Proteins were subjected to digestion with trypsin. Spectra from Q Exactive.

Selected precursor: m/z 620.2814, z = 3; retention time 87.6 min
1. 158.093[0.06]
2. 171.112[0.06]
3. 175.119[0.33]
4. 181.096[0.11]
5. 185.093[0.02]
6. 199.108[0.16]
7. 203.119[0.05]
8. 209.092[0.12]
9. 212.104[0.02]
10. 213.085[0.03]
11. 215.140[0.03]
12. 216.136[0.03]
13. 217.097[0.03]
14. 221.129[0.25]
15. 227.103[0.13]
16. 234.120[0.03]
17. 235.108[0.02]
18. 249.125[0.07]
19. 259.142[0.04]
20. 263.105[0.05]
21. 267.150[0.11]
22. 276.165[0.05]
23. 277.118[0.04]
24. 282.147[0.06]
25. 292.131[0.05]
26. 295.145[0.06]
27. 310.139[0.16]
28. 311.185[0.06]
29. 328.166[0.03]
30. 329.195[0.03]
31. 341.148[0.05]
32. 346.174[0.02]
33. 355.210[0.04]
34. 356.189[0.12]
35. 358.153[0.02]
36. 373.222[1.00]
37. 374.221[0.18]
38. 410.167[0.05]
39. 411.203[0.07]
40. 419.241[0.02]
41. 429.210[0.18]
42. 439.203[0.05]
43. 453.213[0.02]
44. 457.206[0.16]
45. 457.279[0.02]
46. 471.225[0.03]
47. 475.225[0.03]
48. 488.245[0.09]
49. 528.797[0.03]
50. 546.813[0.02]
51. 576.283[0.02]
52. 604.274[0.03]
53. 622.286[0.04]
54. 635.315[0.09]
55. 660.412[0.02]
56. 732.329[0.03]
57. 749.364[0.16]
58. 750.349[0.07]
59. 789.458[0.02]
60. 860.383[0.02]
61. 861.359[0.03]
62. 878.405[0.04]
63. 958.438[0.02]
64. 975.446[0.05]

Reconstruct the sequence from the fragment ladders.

The precursor, m/z 620.2814 with charge state 3+, has neutral mass 1857.822 Da.

With water plus a proton (19.018) as the starting point, the y ladder from the C-terminus reads:
y1 175.119: +156.101 = R
y2 276.165: +101.046 = T
y3 373.222: +97.057 = P
y4 488.245: +115.023 = D
y5 635.315: +147.070 = F
y6 749.364: +114.049 = N
y7 878.405: +129.041 = E
y8 975.446: +97.041 = P
MH+ exceeds the last y ion by 883.38, corresponding to a gap that this step does not resolve

b series (read from the N-terminus; start 1.007, a proton):
b2 227.103: +226.096 = tentatively E + P, order unknown
b4 475.225: +248.122 = tentatively F + T, order unknown
b5 622.286: +147.061 = F

b 622.286 plus y 975.446 differs from the neutral mass plus two protons by 262.10 = tentatively D + F, order unknown

Putting the steps together: [226.096][248.122]F[262.10]PENFDPTR. This is not a full sequence.

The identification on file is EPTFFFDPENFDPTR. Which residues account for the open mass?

226.096 = EP (calculated 226.095)
248.122 = TF (calculated 248.116)
262.10 = FD (calculated 262.095)
Peptide mass: 1857.821 Da (calculated).

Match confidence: very strong, 99%
Peak identities:
175.119	y1
276.165	y2
373.222	y3
488.245	y4
635.315	y5
749.364	y6
878.405	y7
975.446	y8
227.103	b2
475.225	b4
622.286	b5
158.093	y1-NH3
259.142	y2-NH3
355.210	y3-H2O
356.189	y3-NH3
471.225	y4-NH3
732.329	y6-NH3
860.383	y7-H2O
861.359	y7-NH3
958.438	y8-NH3
209.092	b2-H2O
310.139	b3-H2O
457.206	b4-H2O
604.274	b5-H2O
199.108	a2
185.093	DP-CO internal
213.085	DP internal
221.129	TF-CO internal
235.108	FD-CO internal
249.125	TF internal
263.105	FD internal
267.150	FF-CO internal
295.145	FF internal
328.166	PTF-H2O internal
341.148	PEN internal
346.174	PTF internal